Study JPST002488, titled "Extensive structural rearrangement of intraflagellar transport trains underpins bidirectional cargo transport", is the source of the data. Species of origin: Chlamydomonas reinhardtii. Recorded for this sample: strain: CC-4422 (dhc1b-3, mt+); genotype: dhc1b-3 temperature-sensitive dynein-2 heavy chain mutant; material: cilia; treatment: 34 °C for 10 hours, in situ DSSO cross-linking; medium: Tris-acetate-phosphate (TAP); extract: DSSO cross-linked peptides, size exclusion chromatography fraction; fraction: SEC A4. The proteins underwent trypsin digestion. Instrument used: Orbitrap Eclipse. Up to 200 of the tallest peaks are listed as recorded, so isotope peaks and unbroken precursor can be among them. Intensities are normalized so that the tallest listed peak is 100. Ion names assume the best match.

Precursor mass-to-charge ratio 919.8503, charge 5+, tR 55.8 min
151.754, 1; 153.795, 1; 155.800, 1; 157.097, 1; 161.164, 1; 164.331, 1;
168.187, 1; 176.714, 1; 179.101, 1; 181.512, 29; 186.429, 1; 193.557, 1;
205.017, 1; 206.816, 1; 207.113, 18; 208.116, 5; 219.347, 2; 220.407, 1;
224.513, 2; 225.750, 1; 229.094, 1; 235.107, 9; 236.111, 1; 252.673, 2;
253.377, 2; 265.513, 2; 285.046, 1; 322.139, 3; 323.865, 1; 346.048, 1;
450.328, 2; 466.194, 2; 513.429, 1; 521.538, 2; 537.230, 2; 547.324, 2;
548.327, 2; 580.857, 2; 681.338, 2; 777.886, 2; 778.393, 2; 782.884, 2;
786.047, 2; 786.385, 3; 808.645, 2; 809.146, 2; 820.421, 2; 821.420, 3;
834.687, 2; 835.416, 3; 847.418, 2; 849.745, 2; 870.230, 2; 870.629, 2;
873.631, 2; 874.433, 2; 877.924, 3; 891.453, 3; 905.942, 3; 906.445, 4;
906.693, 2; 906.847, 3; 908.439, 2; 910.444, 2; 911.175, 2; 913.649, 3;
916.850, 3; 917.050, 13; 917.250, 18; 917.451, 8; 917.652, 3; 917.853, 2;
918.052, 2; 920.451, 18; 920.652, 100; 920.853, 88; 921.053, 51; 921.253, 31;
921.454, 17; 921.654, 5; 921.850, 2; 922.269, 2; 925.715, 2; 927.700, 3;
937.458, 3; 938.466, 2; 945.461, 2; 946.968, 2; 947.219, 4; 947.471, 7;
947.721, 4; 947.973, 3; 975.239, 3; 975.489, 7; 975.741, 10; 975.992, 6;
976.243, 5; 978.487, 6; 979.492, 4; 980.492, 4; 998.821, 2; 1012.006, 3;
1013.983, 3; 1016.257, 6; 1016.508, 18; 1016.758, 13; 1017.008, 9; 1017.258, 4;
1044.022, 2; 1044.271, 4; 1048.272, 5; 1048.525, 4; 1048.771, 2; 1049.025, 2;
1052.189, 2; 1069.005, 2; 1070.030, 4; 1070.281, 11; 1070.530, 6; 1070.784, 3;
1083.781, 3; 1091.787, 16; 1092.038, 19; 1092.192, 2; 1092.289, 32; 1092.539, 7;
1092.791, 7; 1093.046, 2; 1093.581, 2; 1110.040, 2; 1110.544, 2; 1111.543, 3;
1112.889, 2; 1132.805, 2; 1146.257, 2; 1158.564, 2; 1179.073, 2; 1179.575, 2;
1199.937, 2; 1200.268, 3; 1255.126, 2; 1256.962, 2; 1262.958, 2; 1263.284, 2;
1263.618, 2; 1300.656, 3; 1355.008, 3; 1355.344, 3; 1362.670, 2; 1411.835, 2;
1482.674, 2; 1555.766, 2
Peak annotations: 547.324: y4, 820.421: y7, 891.453: y8, 978.487: y9, 1016.508: y18++, 1111.543: y29+++, 235.107: b2, 322.139: b3, 537.230: b5, 874.433: y8-NH3, 945.461: b17-H2O++, 207.113: a2, 208.116: a2 isotope, 236.111: b2 isotope, 979.492: y9 isotope, 980.492: y9 2nd isotope, 1017.008: y18++ isotope
Proposed sequence: AYSSQYLSTYVSHHLAVYAVHWNNIHPSMFLSASADWTIK (prob. 0.60)